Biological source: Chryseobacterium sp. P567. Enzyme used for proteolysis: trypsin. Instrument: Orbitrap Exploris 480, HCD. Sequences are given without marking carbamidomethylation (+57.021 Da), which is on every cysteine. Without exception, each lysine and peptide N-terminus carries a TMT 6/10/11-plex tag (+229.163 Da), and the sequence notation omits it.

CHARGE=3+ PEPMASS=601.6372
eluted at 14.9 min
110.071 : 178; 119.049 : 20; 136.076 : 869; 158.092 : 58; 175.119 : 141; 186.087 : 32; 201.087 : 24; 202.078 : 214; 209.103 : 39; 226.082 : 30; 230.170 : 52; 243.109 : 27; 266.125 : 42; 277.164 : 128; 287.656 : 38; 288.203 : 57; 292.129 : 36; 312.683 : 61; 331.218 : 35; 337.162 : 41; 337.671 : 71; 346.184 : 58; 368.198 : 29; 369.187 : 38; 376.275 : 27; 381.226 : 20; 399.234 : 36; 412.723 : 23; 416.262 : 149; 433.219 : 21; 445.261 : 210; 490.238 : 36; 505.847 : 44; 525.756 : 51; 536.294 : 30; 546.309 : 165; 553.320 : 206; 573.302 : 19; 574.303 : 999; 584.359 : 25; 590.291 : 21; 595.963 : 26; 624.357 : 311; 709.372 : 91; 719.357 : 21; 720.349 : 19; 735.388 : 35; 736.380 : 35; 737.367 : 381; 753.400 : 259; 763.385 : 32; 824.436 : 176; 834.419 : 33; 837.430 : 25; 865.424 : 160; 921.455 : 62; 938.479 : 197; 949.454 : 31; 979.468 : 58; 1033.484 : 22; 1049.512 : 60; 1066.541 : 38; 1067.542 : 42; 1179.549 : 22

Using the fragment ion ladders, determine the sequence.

In neutral form, the 3+ precursor at m/z 601.6372 has a mass of 1801.890 Da.

Start at 19.018 (water plus a proton) and follow the y series from the C-terminus:
y1 175.119: +156.101 = R
y2 288.203: +113.084 = L/I
y3 416.262: +128.059 = Q
y4 553.320: +137.058 = H
y5 624.357: +71.037 = A
y6 753.400: +129.043 = E
y7 824.436: +71.036 = A
y8 938.479: +114.043 = N
y9 1066.541: +128.062 = Q
End of the y ladder to MH+: 736.36 = a stretch of undetermined residues

Reading the b ions from the N-terminus, with a proton (1.007) as the start:
b1 331.218: +330.211 = T with the terminal +229.16
b2 445.261: +114.043 = N
b3 574.303: +129.042 = E
b4 737.367: +163.064 = Y
b5 865.424: +128.057 = Q
b6 979.468: +114.044 = N
b8 1179.549: +200.081 = a gap, perhaps A + E

The matching peptide is TNEYQNAEAHQLR; 1801.891 Da is its calculated mass. The mass differences alone cannot distinguish L from I.

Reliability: confident
Interpreted peaks: {"imm H": 110.071, "imm Y": 136.076, "y1-NH3": 158.092, "y1": 175.119, "int(NA)": 186.087, "int(AE)": 201.087, "int(AH)": 209.103, "tag ion": 230.170, "int(QN)": 243.109, "int(HQ)": 266.125, "y4++": 277.164, "y2": 288.203, "int(YQ)": 292.129, "y5++": 312.683, "b1": 331.218, "int(AHQ)": 337.162, "y6-H2O++": 368.198, "y3-NH3": 399.234, "y7++": 412.723, "y3": 416.262, "b2": 445.261, "y4-NH3": 536.294, "a3": 546.309, "y4": 553.320, "b3": 574.303, "p-NH3+++": 595.963, "y5": 624.357, "a4": 709.372, "b4-H2O": 719.357, "y6-H2O": 735.388, "y6-NH3": 736.380, "b4": 737.367, "y6": 753.400, "y7": 824.436, "a5": 837.430, "b5": 865.424, "y8-NH3": 921.455, "y8": 938.479, "b6": 979.468, "b7-NH3": 1033.484, "y9-NH3": 1049.512, "y9": 1066.541, "y9 M+1": 1067.542, "b8": 1179.549}